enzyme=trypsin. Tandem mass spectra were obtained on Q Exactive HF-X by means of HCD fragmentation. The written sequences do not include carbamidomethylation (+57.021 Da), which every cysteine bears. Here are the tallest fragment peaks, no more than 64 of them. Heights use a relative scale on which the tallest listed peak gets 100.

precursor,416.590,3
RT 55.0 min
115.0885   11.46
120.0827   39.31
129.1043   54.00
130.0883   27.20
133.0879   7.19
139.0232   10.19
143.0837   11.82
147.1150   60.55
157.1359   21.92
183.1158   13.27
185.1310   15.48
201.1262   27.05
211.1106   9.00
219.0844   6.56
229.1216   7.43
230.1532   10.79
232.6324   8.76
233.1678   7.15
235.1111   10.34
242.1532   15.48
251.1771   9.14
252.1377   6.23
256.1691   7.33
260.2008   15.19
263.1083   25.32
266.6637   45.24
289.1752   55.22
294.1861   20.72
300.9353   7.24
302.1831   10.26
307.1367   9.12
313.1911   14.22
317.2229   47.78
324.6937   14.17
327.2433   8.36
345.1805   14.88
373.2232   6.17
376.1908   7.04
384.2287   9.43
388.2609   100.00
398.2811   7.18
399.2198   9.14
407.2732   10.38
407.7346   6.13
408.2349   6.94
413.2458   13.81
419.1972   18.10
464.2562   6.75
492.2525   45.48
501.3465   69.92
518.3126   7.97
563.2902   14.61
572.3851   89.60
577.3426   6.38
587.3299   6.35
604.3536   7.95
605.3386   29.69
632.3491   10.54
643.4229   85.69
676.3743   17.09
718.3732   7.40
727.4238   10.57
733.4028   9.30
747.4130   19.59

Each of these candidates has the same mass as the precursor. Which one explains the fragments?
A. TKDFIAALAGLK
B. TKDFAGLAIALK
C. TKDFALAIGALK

A; TKDFIAALAGLK. The number of matched b and y ions is 14 for A, 6 for B and 12 for C.

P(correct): 0.99
Annotation: 115.0885 is int. AA-CO, 120.0827 is immonium F, 129.1043 is y(1)-H2O, 130.0883 is y(1)-NH3, 143.0837 is int. AA, 147.1150 is y(1), 157.1359 is int. IA-CO, 185.1310 is int. IA, 230.1532 is b(2), 235.1111 is int. DF-CO, 242.1532 is int. LAG, 251.1771 is y(5)++, 256.1691 is int. IAA, 260.2008 is y(2), 263.1083 is int. DF, 313.1911 is int. ALAG, 317.2229 is y(3), 345.1805 is b(3), 376.1908 is int. DFI, 388.2609 is y(4), 464.2562 is a(4), 492.2525 is b(4), 501.3465 is y(5), 572.3851 is y(6), 577.3426 is a(5), 587.3299 is b(5)-H2O, 605.3386 is b(5), 643.4229 is y(7), 676.3743 is b(6), 747.4130 is b(7)